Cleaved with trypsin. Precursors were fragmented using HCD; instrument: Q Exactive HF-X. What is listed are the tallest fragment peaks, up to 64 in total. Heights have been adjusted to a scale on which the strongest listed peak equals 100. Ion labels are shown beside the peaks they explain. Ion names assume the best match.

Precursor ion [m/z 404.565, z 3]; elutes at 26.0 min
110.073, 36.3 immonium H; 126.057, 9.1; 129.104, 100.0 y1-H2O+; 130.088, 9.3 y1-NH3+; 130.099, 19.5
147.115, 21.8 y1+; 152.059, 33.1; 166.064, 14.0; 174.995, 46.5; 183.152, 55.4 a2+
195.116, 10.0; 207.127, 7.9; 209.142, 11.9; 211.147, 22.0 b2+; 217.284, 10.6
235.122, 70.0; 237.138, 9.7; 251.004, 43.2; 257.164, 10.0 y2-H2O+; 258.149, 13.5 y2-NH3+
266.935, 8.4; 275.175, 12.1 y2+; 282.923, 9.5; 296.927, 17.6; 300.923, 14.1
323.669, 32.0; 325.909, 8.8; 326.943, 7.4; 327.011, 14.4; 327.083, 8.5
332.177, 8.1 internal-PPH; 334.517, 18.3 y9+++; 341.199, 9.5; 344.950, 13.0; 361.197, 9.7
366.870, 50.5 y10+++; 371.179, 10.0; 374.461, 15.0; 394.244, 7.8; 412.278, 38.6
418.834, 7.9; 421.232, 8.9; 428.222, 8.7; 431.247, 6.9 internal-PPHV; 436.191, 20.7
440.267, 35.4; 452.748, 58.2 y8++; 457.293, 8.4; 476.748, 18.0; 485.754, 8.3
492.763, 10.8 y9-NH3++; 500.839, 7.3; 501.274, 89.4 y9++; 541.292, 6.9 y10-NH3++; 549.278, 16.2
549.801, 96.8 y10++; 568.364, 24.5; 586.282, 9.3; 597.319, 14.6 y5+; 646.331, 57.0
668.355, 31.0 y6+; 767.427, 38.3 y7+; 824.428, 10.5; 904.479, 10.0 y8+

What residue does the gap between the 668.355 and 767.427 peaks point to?
The residue matching the gap of 99.072 is valine (V), residue mass 99.068.

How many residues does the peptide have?
It has 11 residues.

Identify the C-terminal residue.
The residue is lysine (K).

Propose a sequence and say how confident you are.
LPPHVANAHQK
Certainty: near certain
Also possible: none found